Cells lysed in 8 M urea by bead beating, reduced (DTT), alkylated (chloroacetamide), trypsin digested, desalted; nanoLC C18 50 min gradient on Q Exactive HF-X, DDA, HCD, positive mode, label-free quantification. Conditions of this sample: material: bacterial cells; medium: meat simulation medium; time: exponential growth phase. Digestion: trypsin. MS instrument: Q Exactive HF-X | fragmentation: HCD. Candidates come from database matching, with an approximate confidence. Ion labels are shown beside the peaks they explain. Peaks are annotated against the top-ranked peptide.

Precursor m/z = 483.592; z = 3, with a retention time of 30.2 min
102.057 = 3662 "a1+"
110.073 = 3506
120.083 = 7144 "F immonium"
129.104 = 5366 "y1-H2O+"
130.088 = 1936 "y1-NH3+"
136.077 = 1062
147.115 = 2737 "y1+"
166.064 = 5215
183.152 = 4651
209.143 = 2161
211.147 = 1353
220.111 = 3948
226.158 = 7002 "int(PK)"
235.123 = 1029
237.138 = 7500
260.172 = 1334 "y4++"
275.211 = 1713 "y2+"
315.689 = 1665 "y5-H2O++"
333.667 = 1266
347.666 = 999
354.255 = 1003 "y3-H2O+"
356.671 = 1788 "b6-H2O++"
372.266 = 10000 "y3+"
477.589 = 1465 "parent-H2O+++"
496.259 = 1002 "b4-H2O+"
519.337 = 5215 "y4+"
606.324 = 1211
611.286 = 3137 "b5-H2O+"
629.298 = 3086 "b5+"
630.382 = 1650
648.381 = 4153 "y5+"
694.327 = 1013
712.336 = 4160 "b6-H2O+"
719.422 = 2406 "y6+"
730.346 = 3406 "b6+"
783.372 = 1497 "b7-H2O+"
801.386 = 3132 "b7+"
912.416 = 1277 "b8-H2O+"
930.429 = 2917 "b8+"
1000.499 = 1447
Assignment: ELRDDTAEFPKK
Match probability: 99%
Could also be: none
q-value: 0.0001 | Organism: Carnobacterium divergens | Precursor neutral mass: 1447.754 Da